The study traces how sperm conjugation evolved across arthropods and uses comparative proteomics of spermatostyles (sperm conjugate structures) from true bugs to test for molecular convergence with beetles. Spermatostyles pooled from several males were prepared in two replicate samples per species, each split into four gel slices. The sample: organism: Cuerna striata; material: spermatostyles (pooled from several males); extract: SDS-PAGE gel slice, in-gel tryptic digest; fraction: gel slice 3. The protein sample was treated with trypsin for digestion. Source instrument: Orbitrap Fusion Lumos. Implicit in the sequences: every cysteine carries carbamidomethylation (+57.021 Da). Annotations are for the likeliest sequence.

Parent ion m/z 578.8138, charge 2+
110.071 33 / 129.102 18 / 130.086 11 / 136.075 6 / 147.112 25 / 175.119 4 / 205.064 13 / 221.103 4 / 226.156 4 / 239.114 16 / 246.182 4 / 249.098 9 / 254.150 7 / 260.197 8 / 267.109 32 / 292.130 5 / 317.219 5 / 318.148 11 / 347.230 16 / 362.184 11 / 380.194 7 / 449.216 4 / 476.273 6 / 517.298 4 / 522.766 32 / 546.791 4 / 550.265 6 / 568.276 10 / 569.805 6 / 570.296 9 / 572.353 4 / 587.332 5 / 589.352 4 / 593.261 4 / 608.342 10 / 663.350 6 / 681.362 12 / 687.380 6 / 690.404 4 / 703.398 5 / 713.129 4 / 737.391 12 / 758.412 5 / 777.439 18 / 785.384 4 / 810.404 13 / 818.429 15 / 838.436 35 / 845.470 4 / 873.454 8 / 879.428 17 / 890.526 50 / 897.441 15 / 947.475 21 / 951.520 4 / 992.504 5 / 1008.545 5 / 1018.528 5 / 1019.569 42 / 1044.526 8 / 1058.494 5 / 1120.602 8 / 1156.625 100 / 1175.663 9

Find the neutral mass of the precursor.
M = (m/z − 1.00728) × 2 = 1155.613 Da.

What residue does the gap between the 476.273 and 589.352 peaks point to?
The gap is 113.079, which matches leucine or isoleucine (L/I), residue mass 113.084.

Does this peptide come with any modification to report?
No, none to report.

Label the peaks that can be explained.
110.071 H immonium
129.102 y1-H2O+
130.086 y1-NH3+
147.112 y1+
239.114 a2+
249.098 b2-H2O+
260.197 y2+
267.109 b2+
347.230 y3+
362.184 b3-H2O+
380.194 b3+
449.216 b8++
476.273 y4+
550.265 b5-H2O+
568.276 b5+
569.805 precursor-H2O++
570.296 precursor-NH3++
589.352 y5+
663.350 b6-H2O+
681.362 b6+
690.404 y6+
777.439 y7+
810.404 b7+
879.428 b8-H2O+
890.526 y8+
897.441 b8+
992.504 b9-H2O+
1019.569 y9+
1156.625 precursor+

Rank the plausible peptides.
HELSTLESLK - 99%
Probable co-eluting peptide: M(ox)GLTEYQAVK, 2+, precursor 578.29. Ions: b2+ 205.064, y2+ 246.182, y3+ 317.219, b3+ 318.148, y5+ 608.342, y6+ 737.391, y7+ 838.436, y8+ 951.520, y9+ 1008.545